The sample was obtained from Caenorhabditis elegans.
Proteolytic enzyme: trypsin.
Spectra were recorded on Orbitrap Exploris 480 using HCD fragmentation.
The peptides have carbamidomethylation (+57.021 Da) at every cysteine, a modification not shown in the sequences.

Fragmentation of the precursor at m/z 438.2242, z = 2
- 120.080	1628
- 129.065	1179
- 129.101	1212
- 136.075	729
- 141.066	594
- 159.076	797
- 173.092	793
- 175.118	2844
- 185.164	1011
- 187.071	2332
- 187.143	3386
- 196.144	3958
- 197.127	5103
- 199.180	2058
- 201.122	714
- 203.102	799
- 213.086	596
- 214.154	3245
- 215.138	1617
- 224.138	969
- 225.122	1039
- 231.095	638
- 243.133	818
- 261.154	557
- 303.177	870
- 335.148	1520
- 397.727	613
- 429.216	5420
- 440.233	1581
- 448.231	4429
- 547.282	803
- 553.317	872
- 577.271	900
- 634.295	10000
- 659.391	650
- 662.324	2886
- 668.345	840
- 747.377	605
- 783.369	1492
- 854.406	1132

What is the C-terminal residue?
Arginine, written R.

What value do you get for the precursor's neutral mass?
By the relation M = (m/z − 1.00728) × 2, M is 874.434 Da.

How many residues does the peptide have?
The peptide is 7 residues long.

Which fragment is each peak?
| m/z | ion |
|---|---|
| 175.118 | y1 +R |
| 335.148 | y2 +C |
| 448.231 | y3 +L |
| 577.271 | y4 +E |
| 634.295 | y5 +G |
| 747.377 | y6 +I |
| 224.138 | b2-H2O |
| 225.122 | b2-NH3 |
| 214.154 | a2 |
| 429.216 | p-H2O 2+ |
| 159.076 | GE-CO internal |
| 187.071 | GE internal |
| 215.138 | EL-CO internal |
| 243.133 | EL internal |

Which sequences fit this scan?
QIGELCR
Posterior probability: 99%

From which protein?
cysteine desulfurase (nfs-1, O61741), residues 172 to 178.

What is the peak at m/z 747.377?
The peak at m/z 747.377 belongs to y6, i.e. the last 6 residues (IGELCR), charge 1+.

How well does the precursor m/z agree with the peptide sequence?
Calculation gives m/z 438.2238, hence an error of +0.9 ppm.